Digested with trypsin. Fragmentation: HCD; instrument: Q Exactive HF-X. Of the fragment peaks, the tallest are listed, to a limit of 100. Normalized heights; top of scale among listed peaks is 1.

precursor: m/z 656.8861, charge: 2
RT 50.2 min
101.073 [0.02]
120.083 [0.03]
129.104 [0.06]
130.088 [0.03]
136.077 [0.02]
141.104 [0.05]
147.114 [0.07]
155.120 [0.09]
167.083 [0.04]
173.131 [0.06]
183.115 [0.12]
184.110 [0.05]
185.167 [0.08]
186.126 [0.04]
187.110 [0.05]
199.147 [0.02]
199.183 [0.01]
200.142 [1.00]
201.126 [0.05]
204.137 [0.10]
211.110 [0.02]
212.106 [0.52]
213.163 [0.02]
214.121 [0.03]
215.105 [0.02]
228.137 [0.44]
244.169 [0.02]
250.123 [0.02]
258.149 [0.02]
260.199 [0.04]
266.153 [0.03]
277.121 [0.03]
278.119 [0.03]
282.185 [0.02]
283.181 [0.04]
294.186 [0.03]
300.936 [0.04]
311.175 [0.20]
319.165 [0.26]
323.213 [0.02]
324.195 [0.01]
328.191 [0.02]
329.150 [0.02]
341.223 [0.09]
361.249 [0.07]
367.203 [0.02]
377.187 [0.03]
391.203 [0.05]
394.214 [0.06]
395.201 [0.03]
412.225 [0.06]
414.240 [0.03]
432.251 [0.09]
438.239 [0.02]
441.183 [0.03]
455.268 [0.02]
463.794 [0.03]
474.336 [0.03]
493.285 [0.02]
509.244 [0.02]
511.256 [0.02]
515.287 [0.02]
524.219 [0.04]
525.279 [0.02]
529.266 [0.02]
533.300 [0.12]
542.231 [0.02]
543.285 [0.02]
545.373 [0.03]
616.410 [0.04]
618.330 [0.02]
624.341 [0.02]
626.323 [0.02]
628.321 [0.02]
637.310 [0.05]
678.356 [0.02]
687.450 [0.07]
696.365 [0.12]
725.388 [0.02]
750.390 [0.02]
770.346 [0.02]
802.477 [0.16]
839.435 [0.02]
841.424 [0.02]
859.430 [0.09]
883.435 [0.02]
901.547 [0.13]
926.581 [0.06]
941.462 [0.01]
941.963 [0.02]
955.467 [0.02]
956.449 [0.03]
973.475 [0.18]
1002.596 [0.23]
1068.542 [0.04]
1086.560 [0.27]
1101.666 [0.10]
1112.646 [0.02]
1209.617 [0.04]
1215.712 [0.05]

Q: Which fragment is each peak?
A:
ion	m/z
y1-H2O	129.104
y1-NH3	130.088
y1	147.114
a2	184.110
b2	212.106
internal AAA	214.121
y2	260.199
a3	283.181
b3	311.175
internal DAAA	329.150
y3	361.249
b4-H2O	394.214
b4-NH3	395.201
b4	412.225
internal NVTV	414.240
y4	474.336
b5-H2O	493.285
y5	545.373
y6	616.410
b6	626.323
y7	687.450
b8-H2O	750.390
y8	802.477
b9	839.435
y9	901.547
y10	1002.596
y11	1101.666
y12	1215.712

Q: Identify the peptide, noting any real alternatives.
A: PNVTVDAAALTLK, 0.99

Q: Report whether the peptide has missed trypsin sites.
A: None present.